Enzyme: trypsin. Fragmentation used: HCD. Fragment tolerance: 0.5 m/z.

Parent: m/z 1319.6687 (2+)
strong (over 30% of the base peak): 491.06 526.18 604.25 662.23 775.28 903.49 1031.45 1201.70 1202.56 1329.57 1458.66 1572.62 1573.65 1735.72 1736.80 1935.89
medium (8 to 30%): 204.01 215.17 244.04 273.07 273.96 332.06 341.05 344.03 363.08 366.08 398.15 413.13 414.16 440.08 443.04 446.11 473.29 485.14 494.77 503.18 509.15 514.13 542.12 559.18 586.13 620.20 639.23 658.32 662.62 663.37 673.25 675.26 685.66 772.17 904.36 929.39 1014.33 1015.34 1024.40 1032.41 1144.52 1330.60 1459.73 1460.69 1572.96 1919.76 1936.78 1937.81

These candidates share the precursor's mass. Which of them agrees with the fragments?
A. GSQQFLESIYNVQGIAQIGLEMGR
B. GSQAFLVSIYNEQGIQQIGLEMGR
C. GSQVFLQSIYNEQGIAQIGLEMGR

B
Per candidate, the matched b and y ions number 7 for A, 16 for B and 7 for C.

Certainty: near certain
Matched peaks:
- y15, 1735.72
- y6, 662.23
- y11, 1201.70
- y17, 1935.89
- y13, 1458.66
- y12, 1329.57
- b5, 491.06
- b6, 604.25
- y15 M+1, 1736.80
- y11 M+1, 1202.56
- y7, 775.28
- y14, 1572.62
- b9 or y8, 903.49
- y9, 1031.45
- b4, 344.03
- y17 M+1, 1936.78
- y3, 363.08
- y13 M+1, 1459.73
- a7, 675.26
- y9-NH3, 1014.33
- b3, 273.07
- y10, 1144.52
- y12 M+1, 1330.60
- b8-H2O, 772.17
- b6-H2O, 586.13
- y9-NH3 M+1, 1015.34
- y9 M+1, 1032.41